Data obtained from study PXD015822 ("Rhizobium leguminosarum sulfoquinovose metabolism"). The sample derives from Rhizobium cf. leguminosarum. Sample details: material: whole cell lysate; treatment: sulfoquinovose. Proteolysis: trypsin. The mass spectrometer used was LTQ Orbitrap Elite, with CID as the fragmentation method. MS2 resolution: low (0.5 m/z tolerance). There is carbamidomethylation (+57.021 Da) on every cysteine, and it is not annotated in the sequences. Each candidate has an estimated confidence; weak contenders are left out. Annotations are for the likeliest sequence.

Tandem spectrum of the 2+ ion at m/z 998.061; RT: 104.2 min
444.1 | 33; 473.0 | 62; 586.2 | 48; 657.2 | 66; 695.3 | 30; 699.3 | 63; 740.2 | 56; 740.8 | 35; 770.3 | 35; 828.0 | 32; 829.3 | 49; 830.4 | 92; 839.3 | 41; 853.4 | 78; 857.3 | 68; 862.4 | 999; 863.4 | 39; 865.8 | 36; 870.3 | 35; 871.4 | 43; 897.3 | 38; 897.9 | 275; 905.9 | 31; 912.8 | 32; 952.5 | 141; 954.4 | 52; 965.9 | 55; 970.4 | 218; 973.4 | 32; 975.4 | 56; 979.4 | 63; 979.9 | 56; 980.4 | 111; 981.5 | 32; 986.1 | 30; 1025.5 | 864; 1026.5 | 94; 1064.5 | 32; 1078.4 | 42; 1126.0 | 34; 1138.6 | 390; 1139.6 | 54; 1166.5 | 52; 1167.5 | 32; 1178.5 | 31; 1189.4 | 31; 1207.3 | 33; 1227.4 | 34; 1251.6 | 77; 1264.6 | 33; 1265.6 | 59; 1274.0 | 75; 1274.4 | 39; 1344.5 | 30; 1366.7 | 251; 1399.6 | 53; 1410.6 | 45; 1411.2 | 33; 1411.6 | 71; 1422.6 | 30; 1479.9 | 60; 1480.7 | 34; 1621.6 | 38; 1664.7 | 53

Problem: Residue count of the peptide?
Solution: Residue count: 20.

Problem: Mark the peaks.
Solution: 862.4 -> y17²⁺ | 1025.5 -> y11 | 1138.6 -> y12 | 897.9 -> y18²⁺ | 1366.7 -> y14 | 970.4 -> b9 | 952.5 -> b9-H2O | 1026.5 -> y11+i | 1251.6 -> y13 | 857.3 -> b8 | 657.2 -> y7 | 1479.9 -> y15 | 1139.6 -> y12+i | 1664.7 -> b17 | 1166.5 -> b11 | 586.2 -> y6 | 839.3 -> b8-H2O | 444.1 -> y4 | 1167.5 -> b11+i

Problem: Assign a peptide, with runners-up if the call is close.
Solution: VTAPM[Oxidation]IDILPVGDAAAIIAK
Confidence in the match: 99%
Runners-up: none found